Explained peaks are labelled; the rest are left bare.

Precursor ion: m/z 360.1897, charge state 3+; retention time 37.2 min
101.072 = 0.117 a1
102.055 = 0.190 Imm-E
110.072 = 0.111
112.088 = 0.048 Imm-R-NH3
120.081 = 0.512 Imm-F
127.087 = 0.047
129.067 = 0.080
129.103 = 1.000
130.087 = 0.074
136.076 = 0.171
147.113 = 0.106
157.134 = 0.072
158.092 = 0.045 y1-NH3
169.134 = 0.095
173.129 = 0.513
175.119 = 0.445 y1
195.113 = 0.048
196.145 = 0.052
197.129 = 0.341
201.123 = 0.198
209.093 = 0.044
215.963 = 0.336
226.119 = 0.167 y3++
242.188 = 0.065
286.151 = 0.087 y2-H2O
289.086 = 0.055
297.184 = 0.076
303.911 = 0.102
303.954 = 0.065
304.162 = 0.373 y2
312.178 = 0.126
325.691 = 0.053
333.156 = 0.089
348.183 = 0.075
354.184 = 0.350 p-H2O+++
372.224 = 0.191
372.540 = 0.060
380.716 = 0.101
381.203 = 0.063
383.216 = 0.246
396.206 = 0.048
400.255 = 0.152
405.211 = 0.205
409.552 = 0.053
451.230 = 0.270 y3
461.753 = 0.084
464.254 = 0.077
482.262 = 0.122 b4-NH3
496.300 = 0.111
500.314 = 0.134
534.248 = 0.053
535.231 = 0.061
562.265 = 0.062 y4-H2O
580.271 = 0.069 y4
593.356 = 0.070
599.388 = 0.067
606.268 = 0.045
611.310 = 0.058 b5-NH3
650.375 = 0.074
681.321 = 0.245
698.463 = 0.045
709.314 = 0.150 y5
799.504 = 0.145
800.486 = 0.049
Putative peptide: QLKEEFER
Est. probability: 99%
Chemical formula: C47H75N13O16; Calculated monoisotopic mass: 1077.5455 Da; Mass error: +1.7 ppm; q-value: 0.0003; Organism: Mus musculus; Observed mass: 1077.547 Da

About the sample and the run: Sample from Mus musculus. Conditions of this sample: genotype: wild type; health: healthy. Proteins were proteolysed with trypsin. MS2 spectra: HCD, acquired on Q Exactive HF-X.